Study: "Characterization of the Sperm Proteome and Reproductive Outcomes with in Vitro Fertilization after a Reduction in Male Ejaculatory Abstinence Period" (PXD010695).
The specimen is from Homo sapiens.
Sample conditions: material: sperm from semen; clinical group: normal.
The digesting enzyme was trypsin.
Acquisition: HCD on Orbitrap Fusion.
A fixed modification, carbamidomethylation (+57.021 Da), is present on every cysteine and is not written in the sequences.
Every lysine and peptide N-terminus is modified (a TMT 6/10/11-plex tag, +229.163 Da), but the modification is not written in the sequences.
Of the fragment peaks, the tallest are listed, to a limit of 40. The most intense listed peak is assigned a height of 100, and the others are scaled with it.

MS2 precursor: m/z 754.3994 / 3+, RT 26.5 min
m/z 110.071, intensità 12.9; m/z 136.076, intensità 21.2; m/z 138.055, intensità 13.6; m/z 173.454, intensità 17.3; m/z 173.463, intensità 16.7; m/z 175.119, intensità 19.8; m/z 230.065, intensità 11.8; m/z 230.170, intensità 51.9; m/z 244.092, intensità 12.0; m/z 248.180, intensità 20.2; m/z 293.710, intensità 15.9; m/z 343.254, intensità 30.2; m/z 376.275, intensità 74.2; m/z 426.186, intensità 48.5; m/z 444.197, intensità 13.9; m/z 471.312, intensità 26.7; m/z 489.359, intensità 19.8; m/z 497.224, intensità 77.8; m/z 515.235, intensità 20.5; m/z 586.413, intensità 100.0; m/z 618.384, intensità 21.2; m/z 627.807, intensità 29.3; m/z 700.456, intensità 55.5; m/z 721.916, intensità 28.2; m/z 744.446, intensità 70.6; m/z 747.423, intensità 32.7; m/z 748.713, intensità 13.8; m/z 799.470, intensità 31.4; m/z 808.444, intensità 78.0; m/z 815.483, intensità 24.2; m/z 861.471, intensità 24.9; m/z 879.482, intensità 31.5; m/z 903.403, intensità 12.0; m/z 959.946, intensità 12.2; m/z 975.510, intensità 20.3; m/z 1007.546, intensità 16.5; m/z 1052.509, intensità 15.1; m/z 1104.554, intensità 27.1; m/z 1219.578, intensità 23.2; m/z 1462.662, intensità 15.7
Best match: IQFENNEDQDVNPLK
Probability correct: 99%
Mods: only the fixed ones | Formula: C93[13C]8H159N23[15N]2O33 | Calculated monoisotopic mass: 2260.1741 Da | Source protein: Elongator complex protein 1 (ELP1, O95163) | Location: 488-502 | Species: Homo sapiens | Neutral mass: 2260.176 Da | Order not shown by the fragments: Q9-D10
Labelled peaks: [(230.170, "intact tag"), (244.092, "EN internal"), (293.710, "y3++"), (343.254, "b1"), (376.275, "y1"), (471.312, "b2"), (489.359, "y2"), (586.413, "y3"), (618.384, "b3"), (700.456, "y4"), (747.423, "b4"), (861.471, "b5"), (975.510, "b6"), (1104.554, "b7"), (1219.578, "b8"), (1462.662, "b10")]